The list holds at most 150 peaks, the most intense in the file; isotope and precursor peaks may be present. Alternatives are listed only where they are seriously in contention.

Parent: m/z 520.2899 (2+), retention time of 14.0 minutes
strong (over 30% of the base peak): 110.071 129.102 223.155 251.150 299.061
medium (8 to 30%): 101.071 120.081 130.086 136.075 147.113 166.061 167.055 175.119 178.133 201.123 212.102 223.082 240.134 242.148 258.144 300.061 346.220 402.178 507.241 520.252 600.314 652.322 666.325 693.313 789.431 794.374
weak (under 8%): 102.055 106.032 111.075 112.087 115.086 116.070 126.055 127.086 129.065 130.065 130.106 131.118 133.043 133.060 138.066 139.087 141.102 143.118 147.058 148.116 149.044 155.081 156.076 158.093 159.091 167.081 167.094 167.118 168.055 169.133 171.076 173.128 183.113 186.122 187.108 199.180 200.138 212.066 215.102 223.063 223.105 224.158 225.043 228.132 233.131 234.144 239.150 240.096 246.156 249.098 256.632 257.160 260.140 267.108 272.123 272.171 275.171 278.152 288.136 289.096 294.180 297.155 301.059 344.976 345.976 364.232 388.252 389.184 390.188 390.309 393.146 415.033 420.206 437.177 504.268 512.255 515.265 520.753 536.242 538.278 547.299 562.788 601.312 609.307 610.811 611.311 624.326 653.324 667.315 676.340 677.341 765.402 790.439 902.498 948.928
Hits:
1) HLLC(pam)NLQK, 90%
Formula: C45H78N14O12S
Precursor error: +0.8 ppm
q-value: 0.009
Protein match: NACHT, LRR and PYD domains-containing protein 3 (Nlrp3, Q8R4B8)
Protein positions: 821-828
Observed mass: 1038.565 Da
Ion assignments: 101.071: imm(Q); 110.071: imm(H); 111.075: imm(H)+i; 129.102: y1-H2O; 130.086: y1-NH3; 130.106: y1-H2O+i; 147.113: y1; 148.116: y1+i; 223.155: a2; 224.158: a2+i; 251.150: b2; 257.160: y2-H2O; 258.144: y2-NH3; 275.171: y2; 346.220: b3-H2O; 364.232: b3; 388.252: y3; 402.178: int LC(pam)N; 515.265: int LLC(pam)N; 538.278: b4; 624.326: a5; 652.322: b5; 653.324: b5+i; 676.340: y5; 677.341: y5+i; 765.402: b6; 789.431: y6; 790.439: y6+i; 902.498: y7

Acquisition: The sample analysed here came from Mus musculus. Cleavage enzyme: trypsin. Peptides were fragmented with HCD and the spectra were recorded on Q Exactive HF.